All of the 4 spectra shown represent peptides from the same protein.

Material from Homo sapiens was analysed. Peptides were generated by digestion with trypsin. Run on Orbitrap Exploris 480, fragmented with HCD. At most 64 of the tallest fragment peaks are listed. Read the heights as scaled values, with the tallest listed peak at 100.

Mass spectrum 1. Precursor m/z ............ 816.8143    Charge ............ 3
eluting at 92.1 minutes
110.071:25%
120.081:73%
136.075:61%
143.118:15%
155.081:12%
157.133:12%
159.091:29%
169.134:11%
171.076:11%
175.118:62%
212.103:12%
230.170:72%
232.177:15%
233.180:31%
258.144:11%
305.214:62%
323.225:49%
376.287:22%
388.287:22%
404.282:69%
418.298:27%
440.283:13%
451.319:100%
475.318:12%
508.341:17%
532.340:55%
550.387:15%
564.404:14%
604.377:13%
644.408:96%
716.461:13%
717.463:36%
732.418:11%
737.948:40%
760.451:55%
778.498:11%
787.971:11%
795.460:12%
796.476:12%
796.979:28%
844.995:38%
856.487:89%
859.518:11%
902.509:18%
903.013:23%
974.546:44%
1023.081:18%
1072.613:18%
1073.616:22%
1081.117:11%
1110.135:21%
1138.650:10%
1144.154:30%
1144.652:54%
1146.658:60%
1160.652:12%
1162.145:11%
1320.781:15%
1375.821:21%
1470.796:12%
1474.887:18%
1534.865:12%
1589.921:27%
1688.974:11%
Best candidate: [TMTpro]-VQIDVDVSK[TMTpro]PDLTAALR
Probability: 99%
Runners-up: none close
Ions assigned:
110.071:25% [?]
120.081:73% [?]
136.075:61% [?]
143.118:15% [?]
155.081:12% [?]
157.133:12% [?]
159.091:29% [?]
169.134:11% [?]
171.076:11% [?]
175.118:62% [y1]
212.103:12% [?]
230.170:72% [?]
232.177:15% [?]
233.180:31% [?]
258.144:11% [?]
305.214:62% [tag ion]
323.225:49% [?]
376.287:22% [a1]
388.287:22% [?]
404.282:69% [b1]
418.298:27% [?]
440.283:13% [?]
451.319:100% [?]
475.318:12% [?]
508.341:17% [?]
532.340:55% [b2]
550.387:15% [?]
564.404:14% [?]
604.377:13% [?]
644.408:96% [y6]
716.461:13% [internal-VSK[TMTpro]P]
717.463:36% [?]
732.418:11% [internal-SK[TMTpro]PD]
737.948:40% [y11(2+)]
760.451:55% [b4]
778.498:11% [?]
787.971:11% [b9-H2O(2+)]
795.460:12% [y12(2+)]
796.476:12% [?]
796.979:28% [b9(2+)]
844.995:38% [y13(2+)]
856.487:89% [y8]
859.518:11% [b5]
902.509:18% [y14(2+)]
903.013:23% [b11(2+)]
974.546:44% [b6]
1023.081:18% [y16(2+)]
1072.613:18% [b15-NH3(2+)]
1073.616:22% [b7]
1081.117:11% [b15(2+)]
1110.135:21% [?]
1138.650:10% [?]
1144.154:30% [?]
1144.652:54% [?]
1146.658:60% [?]
1160.652:12% [b8]
1162.145:11% [?]
1320.781:15% [?]
1375.821:21% [y10]
1470.796:12% [?]
1474.887:18% [y11]
1534.865:12% [?]
1589.921:27% [y12]
1688.974:11% [y13]

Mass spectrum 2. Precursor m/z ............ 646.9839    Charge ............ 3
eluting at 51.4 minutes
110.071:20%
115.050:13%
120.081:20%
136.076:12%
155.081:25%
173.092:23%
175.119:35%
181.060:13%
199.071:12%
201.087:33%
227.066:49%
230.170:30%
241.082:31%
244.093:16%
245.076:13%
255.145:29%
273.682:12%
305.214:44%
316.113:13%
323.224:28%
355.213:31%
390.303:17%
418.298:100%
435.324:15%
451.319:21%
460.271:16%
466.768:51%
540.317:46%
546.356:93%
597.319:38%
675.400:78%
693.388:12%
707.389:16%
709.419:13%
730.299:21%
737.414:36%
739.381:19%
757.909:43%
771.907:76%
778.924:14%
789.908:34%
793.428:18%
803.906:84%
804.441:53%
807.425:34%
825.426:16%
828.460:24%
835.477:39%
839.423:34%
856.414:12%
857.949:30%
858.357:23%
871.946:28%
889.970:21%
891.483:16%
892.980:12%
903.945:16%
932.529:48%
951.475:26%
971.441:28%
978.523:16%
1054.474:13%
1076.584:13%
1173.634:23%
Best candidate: [TMTpro]-LQEEM[Oxidation]LQREEAEN
Probability: 99%
Runners-up: none close
Ions assigned:
110.071:20% [?]
115.050:13% [y1-H2O]
120.081:20% [?]
136.076:12% [?]
155.081:25% [?]
173.092:23% [?]
175.119:35% [?]
181.060:13% [?]
199.071:12% [?]
201.087:33% [?]
227.066:49% [?]
230.170:30% [?]
241.082:31% [?]
244.093:16% [y2-H2O]
245.076:13% [y2-NH3]
255.145:29% [?]
273.682:12% [?]
305.214:44% [tag ion]
316.113:13% [y3-NH3]
323.224:28% [?]
355.213:31% [?]
390.303:17% [a1]
418.298:100% [b1]
435.324:15% [?]
451.319:21% [?]
460.271:16% [?]
466.768:51% [?]
540.317:46% [?]
546.356:93% [b2]
597.319:38% [?]
675.400:78% [b3]
693.388:12% [?]
707.389:16% [?]
709.419:13% [?]
730.299:21% [y6-NH3]
737.414:36% [?]
739.381:19% [b9(2+)]
757.909:43% [?]
771.907:76% [?]
778.924:14% [?]
789.908:34% [?]
793.428:18% [?]
803.906:84% [b10(2+)]
804.441:53% [b4]
807.425:34% [?]
825.426:16% [?]
828.460:24% [?]
835.477:39% [?]
839.423:34% [b11(2+)]
856.414:12% [?]
857.949:30% [?]
858.357:23% [y7-NH3]
871.946:28% [?]
889.970:21% [?]
891.483:16% [?]
892.980:12% [?]
903.945:16% [b12(2+)]
932.529:48% [?]
951.475:26% [b5]
971.441:28% [y8-NH3]
978.523:16% [?]
1054.474:13% [?]
1076.584:13% [?]
1173.634:23% [?]

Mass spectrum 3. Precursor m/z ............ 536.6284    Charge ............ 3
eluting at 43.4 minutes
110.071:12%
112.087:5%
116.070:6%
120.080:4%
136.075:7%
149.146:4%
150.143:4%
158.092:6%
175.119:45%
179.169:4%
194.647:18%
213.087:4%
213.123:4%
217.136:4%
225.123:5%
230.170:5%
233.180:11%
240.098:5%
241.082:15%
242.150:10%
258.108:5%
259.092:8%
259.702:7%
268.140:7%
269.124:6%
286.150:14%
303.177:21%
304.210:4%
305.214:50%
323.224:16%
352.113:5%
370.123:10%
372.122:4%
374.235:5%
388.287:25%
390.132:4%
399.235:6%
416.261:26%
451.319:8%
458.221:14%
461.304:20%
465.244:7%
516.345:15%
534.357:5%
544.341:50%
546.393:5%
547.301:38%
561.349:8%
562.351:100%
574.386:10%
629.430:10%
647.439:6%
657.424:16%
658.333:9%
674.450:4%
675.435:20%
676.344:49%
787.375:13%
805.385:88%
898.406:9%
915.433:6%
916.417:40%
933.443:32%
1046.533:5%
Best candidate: EK[TMTpro]LQEEMLQR
Probability: 99%
Runners-up: none close
Ions assigned:
110.071:12% [?]
112.087:5% [immonium R-NH3]
116.070:6% [?]
120.080:4% [?]
136.075:7% [?]
149.146:4% [?]
150.143:4% [?]
158.092:6% [y1-NH3]
175.119:45% [y1]
179.169:4% [?]
194.647:18% [?]
213.087:4% [?]
213.123:4% [?]
217.136:4% [?]
225.123:5% [?]
230.170:5% [?]
233.180:11% [?]
240.098:5% [internal-QE-H2O]
241.082:15% [internal-EE-H2O]
242.150:10% [internal-LQ]
258.108:5% [internal-QE]
259.092:8% [internal-EE]
259.702:7% [?]
268.140:7% [?]
269.124:6% [?]
286.150:14% [y2-NH3]
303.177:21% [y2]
304.210:4% [?]
305.214:50% [tag ion]
323.224:16% [?]
352.113:5% [?]
370.123:10% [?]
372.122:4% [internal-EEM-H2O]
374.235:5% [?]
388.287:25% [?]
390.132:4% [internal-EEM]
399.235:6% [y3-NH3]
416.261:26% [y3]
451.319:8% [?]
458.221:14% [y7-H2O(2+)]
461.304:20% [?]
465.244:7% [?]
516.345:15% [?]
534.357:5% [a2]
544.341:50% [b2-H2O]
546.393:5% [internal-K[TMTpro]L]
547.301:38% [y4]
561.349:8% [?]
562.351:100% [b2]
574.386:10% [?]
629.430:10% [?]
647.439:6% [a3]
657.424:16% [b3-H2O]
658.333:9% [y5-H2O]
674.450:4% [internal-K[TMTpro]LQ]
675.435:20% [b3]
676.344:49% [y5]
787.375:13% [y6-H2O]
805.385:88% [y6]
898.406:9% [?]
915.433:6% [y7-H2O]
916.417:40% [y7-NH3]
933.443:32% [y7]
1046.533:5% [y8]

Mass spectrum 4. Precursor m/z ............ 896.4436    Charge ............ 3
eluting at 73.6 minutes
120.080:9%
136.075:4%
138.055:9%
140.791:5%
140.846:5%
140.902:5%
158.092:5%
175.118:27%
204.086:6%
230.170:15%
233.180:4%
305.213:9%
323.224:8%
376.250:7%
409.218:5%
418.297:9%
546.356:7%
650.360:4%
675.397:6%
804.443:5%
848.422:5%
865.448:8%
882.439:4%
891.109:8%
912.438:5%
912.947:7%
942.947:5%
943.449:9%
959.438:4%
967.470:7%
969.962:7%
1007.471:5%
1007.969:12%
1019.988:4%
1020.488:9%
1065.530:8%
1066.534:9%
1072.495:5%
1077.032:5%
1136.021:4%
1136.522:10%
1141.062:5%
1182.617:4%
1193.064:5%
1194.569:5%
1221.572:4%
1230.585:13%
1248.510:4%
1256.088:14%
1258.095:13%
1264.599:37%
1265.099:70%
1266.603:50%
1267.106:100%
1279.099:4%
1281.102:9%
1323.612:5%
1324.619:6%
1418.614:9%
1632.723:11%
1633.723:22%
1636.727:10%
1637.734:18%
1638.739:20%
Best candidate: [TMTpro]-LQEEM[Dioxidation]LQREEAENTLQSFR
Probability: 90%
Runners-up: none close
Ions assigned:
120.080:9% [immonium F]
136.075:4% [?]
138.055:9% [?]
140.791:5% [?]
140.846:5% [?]
140.902:5% [?]
158.092:5% [y1-NH3]
175.118:27% [y1]
204.086:6% [?]
230.170:15% [?]
233.180:4% [?]
305.213:9% [tag ion]
323.224:8% [?]
376.250:7% [?]
409.218:5% [y3]
418.297:9% [b1]
546.356:7% [b2]
650.360:4% [y5]
675.397:6% [b3]
804.443:5% [b4]
848.422:5% [y7-NH3]
865.448:8% [y7]
882.439:4% [?]
891.109:8% [?]
912.438:5% [?]
912.947:7% [?]
942.947:5% [?]
943.449:9% [?]
959.438:4% [?]
967.470:7% [b5]
969.962:7% [?]
1007.471:5% [?]
1007.969:12% [?]
1019.988:4% [?]
1020.488:9% [?]
1065.530:8% [y9]
1066.534:9% [y9 13C]
1072.495:5% [?]
1077.032:5% [?]
1136.021:4% [?]
1136.522:10% [?]
1141.062:5% [?]
1182.617:4% [?]
1193.064:5% [?]
1194.569:5% [y10]
1221.572:4% [?]
1230.585:13% [?]
1248.510:4% [?]
1256.088:14% [?]
1258.095:13% [?]
1264.599:37% [?]
1265.099:70% [?]
1266.603:50% [?]
1267.106:100% [?]
1279.099:4% [?]
1281.102:9% [?]
1323.612:5% [y11]
1324.619:6% [y11 13C]
1418.614:9% [?]
1632.723:11% [?]
1633.723:22% [?]
1636.727:10% [?]
1637.734:18% [?]
1638.739:20% [?]

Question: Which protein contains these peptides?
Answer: Vimentin (VIM, P08670).

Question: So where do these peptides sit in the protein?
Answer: EKLQEEMLQR (187-196), LQEEMLQREEAEN (189-201), LQEEMLQREEAENTLQSFR (189-207), VQIDVDVSKPDLTAALR (254-270).

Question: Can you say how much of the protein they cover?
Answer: 38 of the 466 residues, or 8%.